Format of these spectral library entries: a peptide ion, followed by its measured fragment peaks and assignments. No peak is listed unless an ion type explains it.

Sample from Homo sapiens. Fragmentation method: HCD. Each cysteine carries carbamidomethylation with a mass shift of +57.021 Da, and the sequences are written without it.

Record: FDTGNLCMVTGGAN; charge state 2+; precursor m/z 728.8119
104.053/27 (immonium M)
120.081/137 (immonium F)
133.061/1000 (y1+)
183.113/27 (VT-H2O internal)
186.087/93 (y2-H2O+)
187.071/87 (y2-NH3+)
200.137/29 (NL-CO internal)
201.124/24 (VT internal)
204.098/218 (y2+)
216.098/208 (TGG internal)
217.080/38 (DT internal)
228.134/36 (NL internal)
244.092/278 (y3-NH3+)
261.119/111 (y3+)
263.100/44 (b2+)
273.119/27 (TGN internal)
287.134/282 (TGGA internal)
301.114/34 (y4-NH3+)
318.140/127 (y4+)
386.201/125 (TGNL internal)
391.145/36 (CMV internal)
401.180/28 (y5-H2O+)
419.187/406 (y5+)
501.227/40 (y6-NH3+)
518.187/84 (b5-NH3+)
518.256/116 (y6+)
535.211/48 (b5+)
631.272/92 (b6-NH3+)
648.294/92 (b6+)
649.289/93 (y7+)
808.319/42 (b7+)
922.341/39 (b8-NH3+)
939.359/41 (b8+)
1021.395/46 (b9-NH3+)
Certainty: confident